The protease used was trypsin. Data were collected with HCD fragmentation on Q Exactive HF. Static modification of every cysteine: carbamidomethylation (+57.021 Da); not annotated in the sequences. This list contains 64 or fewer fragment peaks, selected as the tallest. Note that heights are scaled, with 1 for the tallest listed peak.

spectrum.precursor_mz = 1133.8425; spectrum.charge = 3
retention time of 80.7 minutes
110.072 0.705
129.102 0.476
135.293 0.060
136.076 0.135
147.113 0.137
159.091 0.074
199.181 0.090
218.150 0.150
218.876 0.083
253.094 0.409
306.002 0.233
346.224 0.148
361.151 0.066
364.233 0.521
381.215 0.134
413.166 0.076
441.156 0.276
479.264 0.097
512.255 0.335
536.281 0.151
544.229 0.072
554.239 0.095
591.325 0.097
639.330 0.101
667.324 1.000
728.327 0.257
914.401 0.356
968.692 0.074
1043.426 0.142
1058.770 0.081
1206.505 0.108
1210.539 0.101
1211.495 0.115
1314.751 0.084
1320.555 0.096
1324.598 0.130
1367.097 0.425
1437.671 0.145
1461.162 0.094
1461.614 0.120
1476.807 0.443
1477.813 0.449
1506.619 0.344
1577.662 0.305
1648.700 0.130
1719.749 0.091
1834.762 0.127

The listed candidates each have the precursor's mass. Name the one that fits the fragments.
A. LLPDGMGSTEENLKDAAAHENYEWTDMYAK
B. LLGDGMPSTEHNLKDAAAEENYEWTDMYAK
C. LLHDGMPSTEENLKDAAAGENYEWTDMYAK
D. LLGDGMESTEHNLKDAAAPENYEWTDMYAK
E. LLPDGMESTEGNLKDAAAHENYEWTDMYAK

Candidate C, LLHDGMPSTEENLKDAAAGENYEWTDMYAK. b and y ions with a match: 8 for A, 8 for B, 21 for C, 8 for D and 8 for E.

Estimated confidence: high
Matched peaks:
147.113	y1
218.150	y2
381.215	y3
512.255	y4
728.327	y6
914.401	y7
1206.505	y9
1320.555	y10
1506.619	y12
1577.662	y13
1648.700	y14
1719.749	y15
1834.762	y16
1367.097	y24++
364.233	b3
479.264	b4
536.281	b5
667.324	b6
1210.539	b11
1324.598	b12
1437.671	b13
129.102	y1-H2O
346.224	b3-H2O
199.181	a2
639.330	a6
253.094	int. HD
441.156	int. HDGM
544.229	int. PSTEE
110.072	imm H
136.076	imm Y
159.091	imm W